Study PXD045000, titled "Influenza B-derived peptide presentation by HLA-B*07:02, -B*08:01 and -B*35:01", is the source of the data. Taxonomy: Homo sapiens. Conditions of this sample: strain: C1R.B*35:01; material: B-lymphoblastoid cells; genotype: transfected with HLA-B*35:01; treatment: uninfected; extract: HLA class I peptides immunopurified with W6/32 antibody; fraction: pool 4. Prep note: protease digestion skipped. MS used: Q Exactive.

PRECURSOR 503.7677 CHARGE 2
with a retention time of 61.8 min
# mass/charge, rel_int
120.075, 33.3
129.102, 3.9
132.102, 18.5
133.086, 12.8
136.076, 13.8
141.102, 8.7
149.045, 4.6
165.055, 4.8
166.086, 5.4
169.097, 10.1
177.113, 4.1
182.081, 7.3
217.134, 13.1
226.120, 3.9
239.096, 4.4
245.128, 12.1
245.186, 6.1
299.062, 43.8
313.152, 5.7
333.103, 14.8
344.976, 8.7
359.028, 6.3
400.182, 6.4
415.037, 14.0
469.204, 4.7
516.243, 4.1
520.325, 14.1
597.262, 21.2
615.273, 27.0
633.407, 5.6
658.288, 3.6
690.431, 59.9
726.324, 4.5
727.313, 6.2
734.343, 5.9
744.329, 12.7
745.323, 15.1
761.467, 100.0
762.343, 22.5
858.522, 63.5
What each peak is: 615.273 [b6], 762.343 [b7], 597.262 [b6-H2O], 132.102 [y1], 744.329 [b7-H2O], 400.182 [b4], 245.186 [y2], 734.343 [a7], 313.152 [int. PNT], 469.204 [b5-H2O]
Matches: {"SPNTSQFLL": "very strong, 99%"}
Modified residues: none | Molecular formula: C45H71N11O15 | Calculated mass: 1005.5131 Da | Error: +7.7 ppm | Cleavages seen: 4 of 8 | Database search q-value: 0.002 | From protein: Mitotic checkpoint protein BUB3 (BUB3, O43684) | Position in protein: 23-31
Probable second peptide in the scan: FPAGIVRVF (2+, m/z 503.30): 166.086 [y1], 245.128 [b2], 520.325 [y4], 633.407 [y5], 690.431 [y6], 761.467 [y7], 858.522 [y8]